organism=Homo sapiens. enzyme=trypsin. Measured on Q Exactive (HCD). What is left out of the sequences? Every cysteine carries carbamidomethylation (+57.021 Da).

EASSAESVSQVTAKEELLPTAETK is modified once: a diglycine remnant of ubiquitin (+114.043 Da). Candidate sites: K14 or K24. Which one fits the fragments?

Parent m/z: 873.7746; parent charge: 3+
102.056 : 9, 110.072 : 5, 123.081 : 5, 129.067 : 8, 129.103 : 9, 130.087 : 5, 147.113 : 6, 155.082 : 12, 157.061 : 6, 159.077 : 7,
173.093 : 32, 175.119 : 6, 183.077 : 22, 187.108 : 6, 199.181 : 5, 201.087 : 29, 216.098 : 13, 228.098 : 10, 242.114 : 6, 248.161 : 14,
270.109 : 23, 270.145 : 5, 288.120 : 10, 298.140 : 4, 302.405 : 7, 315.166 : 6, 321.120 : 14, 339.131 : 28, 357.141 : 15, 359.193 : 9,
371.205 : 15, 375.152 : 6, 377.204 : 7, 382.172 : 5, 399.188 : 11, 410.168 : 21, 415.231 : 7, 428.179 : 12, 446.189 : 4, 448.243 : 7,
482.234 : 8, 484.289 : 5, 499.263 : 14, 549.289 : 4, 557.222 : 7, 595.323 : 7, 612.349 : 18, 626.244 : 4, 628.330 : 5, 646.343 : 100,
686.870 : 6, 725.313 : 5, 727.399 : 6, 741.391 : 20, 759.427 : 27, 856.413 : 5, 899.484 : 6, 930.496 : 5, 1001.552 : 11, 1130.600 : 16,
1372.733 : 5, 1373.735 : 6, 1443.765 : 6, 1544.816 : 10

It is K14, and not K24, that fits y6 at 646.343, y7 at 759.427 and y10 at 1130.600. Site = K14; peptide = EASSAESVSQVTAK[+114.0429]EELLPTAETK.

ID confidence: 0.99
Ions assigned:
646.343: y6
173.093: a2
201.087: b2
759.427: y7
270.109: b3-H2O
183.077: b2-H2O
1130.600: y10
357.141: b4-H2O
248.161: y2
216.098: internal SQ
428.179: b5-H2O
399.188: internal PTAE
1001.552: y9
1544.816: y13
288.120: b3
102.056: a1
129.103: y1-H2O
359.193: y3-H2O
448.243: y4
415.231: internal TAK[+114.0429]
377.204: y3
557.222: b6-H2O
159.077: internal AS
187.108: internal SV
315.166: internal VSQ
375.152: b4
147.113: y1
1443.765: y12
1373.735: y11 isotope
686.870: y11++
628.330: y6-H2O
270.145: internal PTA
1372.733: y11
130.087: y1-NH3
446.189: b5
549.289: y5